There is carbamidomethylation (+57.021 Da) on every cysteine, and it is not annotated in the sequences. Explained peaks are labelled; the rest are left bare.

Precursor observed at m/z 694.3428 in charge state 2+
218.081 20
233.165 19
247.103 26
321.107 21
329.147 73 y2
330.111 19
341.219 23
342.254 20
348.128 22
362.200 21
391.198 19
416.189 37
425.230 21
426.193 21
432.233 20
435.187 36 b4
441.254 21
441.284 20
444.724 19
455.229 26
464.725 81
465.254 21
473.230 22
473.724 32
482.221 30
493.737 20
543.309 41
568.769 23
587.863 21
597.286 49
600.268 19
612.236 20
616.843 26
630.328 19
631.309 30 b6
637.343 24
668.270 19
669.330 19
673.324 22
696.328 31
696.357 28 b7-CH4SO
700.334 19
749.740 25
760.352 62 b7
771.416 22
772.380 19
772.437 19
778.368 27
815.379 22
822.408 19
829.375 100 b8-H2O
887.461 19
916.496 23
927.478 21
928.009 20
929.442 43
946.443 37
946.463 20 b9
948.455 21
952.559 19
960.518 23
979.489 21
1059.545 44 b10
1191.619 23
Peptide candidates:
  M(ox)LSSPVESVLFY (prob. 0.70)

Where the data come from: Species of origin: Homo sapiens. Peptides were produced with trypsin as the protease. Measurements were performed with autoflex as the instrument.